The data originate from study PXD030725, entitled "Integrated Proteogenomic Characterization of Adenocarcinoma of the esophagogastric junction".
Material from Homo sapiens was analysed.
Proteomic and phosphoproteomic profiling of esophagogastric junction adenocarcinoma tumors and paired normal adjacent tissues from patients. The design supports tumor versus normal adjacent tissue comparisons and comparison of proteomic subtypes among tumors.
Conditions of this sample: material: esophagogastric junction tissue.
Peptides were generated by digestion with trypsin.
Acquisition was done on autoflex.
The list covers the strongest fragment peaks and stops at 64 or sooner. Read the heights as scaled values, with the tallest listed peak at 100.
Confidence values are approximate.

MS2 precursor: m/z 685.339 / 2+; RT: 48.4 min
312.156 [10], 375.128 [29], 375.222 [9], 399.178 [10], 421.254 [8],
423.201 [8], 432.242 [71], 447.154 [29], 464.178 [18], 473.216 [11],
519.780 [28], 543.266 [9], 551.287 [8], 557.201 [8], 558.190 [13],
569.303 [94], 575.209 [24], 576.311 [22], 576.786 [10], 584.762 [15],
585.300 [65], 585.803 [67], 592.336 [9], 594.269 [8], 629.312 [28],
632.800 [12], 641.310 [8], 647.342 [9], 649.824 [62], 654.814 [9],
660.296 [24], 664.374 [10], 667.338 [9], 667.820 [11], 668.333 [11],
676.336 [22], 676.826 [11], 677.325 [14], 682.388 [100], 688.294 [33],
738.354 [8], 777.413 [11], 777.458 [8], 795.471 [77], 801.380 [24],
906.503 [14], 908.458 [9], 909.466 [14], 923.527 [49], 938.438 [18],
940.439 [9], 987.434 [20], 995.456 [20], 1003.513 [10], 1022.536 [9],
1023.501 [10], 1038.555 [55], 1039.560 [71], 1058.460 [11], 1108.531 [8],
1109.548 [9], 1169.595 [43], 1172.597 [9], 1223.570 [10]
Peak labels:
m/z 375.222: y3
m/z 421.254: internal ILHG
m/z 432.242: y4
m/z 447.154: b4
m/z 519.780: y9²⁺
m/z 551.287: y5-H2O
m/z 557.201: b5-H2O
m/z 558.190: b5-NH3
m/z 569.303: y5
m/z 575.209: b5
m/z 576.786: y10-NH3²⁺
m/z 585.300: y10²⁺
m/z 585.803: y10²⁺ 13C
m/z 641.310: y11-NH3²⁺
m/z 649.824: y11²⁺
m/z 660.296: a6
m/z 664.374: y6-H2O
m/z 676.336: p-H2O²⁺
m/z 676.826: p-NH3²⁺
m/z 677.325: p-NH3²⁺ 13C
m/z 682.388: y6
m/z 688.294: b6
m/z 777.458: y7-H2O
m/z 795.471: y7
m/z 801.380: b7
m/z 906.503: y8-NH3
m/z 923.527: y8
m/z 938.438: b8
m/z 995.456: b9
m/z 1038.555: y9
m/z 1039.560: y9 13C
m/z 1108.531: b10
m/z 1169.595: y10
m/z 1223.570: b11
Assignment: AEMDQILHGLDK (firm)
PTMs: none
Bond coverage: 11 of 11
Organism: Homo sapiens
Precursor neutral mass: 1368.663 Da